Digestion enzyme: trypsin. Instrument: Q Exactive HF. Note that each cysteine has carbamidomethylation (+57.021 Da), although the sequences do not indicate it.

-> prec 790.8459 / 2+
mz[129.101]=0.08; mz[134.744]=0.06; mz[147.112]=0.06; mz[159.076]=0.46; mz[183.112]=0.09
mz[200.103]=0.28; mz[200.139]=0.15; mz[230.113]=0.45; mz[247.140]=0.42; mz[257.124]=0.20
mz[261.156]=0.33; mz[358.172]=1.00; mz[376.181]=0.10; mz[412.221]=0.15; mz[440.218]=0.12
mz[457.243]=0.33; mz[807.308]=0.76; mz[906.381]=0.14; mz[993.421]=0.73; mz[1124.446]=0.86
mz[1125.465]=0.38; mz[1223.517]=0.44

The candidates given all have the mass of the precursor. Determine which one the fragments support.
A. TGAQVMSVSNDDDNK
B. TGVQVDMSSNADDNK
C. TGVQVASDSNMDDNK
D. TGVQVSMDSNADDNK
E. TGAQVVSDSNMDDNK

Answer: A, TGAQVMSVSNDDDNK.

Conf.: confident
Ions assigned: 129.101 = y_1-H2O, 147.112 = y_1, 159.076 = b_2, 200.103 = int(AQ), 230.113 = b_3, 257.124 = int(GAQ), 261.156 = y_2, 358.172 = b_4, 376.181 = y_3, 440.218 = b_5-NH3, 457.243 = b_5, 807.308 = y_7, 906.381 = y_8, 993.421 = y_9, 1124.446 = y_10, 1223.517 = y_11